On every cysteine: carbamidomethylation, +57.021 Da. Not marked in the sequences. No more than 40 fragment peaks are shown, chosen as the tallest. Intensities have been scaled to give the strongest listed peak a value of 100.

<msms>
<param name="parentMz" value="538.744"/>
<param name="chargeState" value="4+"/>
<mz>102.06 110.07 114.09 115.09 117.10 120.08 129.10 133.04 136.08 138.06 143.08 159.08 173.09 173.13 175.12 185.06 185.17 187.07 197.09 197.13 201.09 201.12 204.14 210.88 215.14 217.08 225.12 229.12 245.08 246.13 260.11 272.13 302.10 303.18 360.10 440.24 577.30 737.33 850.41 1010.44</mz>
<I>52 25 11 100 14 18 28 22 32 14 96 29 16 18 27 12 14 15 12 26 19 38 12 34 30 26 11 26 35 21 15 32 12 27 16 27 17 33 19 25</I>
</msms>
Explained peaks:
102.06 → E immonium
110.07 → H immonium
115.09 → a2
133.04 → C(cam) immonium
143.08 → b2
159.08 → internal DA-CO
173.09 → internal AE-CO
175.12 → y1
187.07 → internal DA
201.09 → internal AE
201.12 → internal LD-CO
217.08 → internal DE-CO
229.12 → internal LD
245.08 → internal DE
260.11 → internal VC
272.13 → b3
302.10 → internal DAD
303.18 → y3
360.10 → internal DED
440.24 → y4
577.30 → y5
737.33 → y6
850.41 → y7
1010.44 → y8
Sequences that fit: {"AAELDEDADIVCICHHGAR": "very high, 99%"}
Monoisotopic mass: 2150.9473 Da | Intensity explained: 71% | Backbone bonds with an ion: 9 of 18 | From protein: Sulfurtransferase (pspE2, Q0K7R7) | Residues: 52-70 | Protein's organism: Cupriavidus necator | Observed mass: 2150.947 Da | Order taken from the database: L4-V11, G17-A18

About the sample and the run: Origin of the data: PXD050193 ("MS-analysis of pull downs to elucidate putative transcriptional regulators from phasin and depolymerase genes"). Derived from Cupriavidus necator H16. Sample details: strain: Re2058/pCB113 (derived from H16); material: promoter pull-down eluate from crude protein extract; medium: mineral salts medium with canola oil and urea; treatment: promoter DNA pull-down. Protease: trypsin. The data come from Q Exactive HF. Charge deconvolution was applied to those fragments whose charge was readable.